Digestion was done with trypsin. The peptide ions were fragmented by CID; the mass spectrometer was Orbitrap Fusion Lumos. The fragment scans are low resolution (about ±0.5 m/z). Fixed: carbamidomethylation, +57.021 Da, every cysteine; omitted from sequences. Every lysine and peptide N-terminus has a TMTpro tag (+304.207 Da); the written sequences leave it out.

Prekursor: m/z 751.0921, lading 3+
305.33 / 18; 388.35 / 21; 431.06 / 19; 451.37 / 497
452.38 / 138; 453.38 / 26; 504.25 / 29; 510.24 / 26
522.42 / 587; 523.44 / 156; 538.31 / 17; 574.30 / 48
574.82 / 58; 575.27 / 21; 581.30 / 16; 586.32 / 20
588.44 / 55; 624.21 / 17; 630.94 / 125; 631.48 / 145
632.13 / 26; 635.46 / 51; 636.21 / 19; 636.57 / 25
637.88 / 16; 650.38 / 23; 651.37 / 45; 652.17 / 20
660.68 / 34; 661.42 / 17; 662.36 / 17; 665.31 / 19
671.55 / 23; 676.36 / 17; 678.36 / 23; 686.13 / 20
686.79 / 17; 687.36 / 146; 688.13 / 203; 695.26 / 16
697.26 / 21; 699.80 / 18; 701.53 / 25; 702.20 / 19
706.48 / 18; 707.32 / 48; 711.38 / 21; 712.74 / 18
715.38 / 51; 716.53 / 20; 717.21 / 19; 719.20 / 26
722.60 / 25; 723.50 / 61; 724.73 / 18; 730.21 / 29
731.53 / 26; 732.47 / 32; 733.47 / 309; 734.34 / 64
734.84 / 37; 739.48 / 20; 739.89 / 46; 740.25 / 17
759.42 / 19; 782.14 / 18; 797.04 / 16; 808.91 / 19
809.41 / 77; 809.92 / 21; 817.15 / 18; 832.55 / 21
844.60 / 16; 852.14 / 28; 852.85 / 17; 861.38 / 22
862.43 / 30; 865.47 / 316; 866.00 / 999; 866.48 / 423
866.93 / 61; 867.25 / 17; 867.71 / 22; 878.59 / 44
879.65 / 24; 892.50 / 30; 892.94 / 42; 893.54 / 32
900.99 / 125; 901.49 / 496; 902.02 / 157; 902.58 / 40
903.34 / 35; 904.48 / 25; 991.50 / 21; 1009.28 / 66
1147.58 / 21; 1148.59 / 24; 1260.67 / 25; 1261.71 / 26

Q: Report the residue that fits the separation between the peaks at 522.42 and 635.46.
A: The match is leucine or isoleucine (L/I): gap 113.04, residue mass 113.08.

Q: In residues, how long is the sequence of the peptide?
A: Length: 15 residues.

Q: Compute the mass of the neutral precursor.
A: M = (m/z − 1.00728) × 3 = 2250.254 Da.

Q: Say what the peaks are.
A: 451.37 y1 +K | 522.42 y2 +A | 635.46 y3 +L | 878.59 y5 +EN | 733.47 b4 | 832.55 b5 +V | 1147.58 b8 +ADE | 1260.67 b9 +L | 630.94 b9++ | 687.36 b10++ +L | 865.47 b13++ +ENL | 900.99 b14++ +A | 731.53 y4-H2O | 452.38 y1 M+1 | 523.44 y2 M+1 | 734.34 b4 M+1 | 879.65 y5 M+1

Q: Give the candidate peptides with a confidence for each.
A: AEVEVADELLENLAK
Reliability: 0.99

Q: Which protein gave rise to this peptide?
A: Golgi to ER traffic protein 4 homolog (GET4, Q7L5D6), residues 96 to 110.